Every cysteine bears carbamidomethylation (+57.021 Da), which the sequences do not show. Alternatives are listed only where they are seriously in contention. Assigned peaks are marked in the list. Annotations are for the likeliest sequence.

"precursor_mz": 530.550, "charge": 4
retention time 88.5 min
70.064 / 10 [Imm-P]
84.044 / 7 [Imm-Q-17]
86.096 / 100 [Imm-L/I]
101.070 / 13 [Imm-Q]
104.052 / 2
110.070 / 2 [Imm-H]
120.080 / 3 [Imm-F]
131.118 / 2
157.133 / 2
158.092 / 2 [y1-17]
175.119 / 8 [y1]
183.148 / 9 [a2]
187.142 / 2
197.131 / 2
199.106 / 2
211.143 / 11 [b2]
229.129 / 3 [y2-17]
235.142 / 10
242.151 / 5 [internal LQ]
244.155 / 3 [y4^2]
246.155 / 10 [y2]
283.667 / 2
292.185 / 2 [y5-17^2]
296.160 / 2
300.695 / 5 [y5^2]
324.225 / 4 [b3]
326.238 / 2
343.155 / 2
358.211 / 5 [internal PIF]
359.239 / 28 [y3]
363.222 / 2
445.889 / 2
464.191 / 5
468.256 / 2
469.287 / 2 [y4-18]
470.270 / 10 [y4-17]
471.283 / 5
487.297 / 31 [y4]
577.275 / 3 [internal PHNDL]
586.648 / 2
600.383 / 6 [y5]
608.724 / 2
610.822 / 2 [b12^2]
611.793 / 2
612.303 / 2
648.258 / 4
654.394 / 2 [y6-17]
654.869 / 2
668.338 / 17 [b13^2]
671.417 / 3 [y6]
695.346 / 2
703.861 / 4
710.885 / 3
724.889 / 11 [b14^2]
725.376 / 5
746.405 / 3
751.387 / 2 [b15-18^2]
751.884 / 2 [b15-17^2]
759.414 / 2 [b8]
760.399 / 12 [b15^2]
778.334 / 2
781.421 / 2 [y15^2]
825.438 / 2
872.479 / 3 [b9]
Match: LPIFSGSGLPHNDLALQIAR - 0.99
Molecular formula: C96H155N27O27; Calculated mass: 2118.1586 Da; Bond coverage: 13 of 19; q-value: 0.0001; Taxon: Haloferax mediterranei; Precursor neutral mass: 2118.171 Da; Order taken from the database: L1-P2, F4-S5, G6-G8, P10-N12

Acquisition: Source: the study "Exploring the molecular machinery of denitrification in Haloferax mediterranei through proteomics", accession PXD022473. Species of origin: Haloferax mediterranei ATCC 33500. The peptides come from proteins digested with trypsin. Tandem mass spectra were obtained by CID.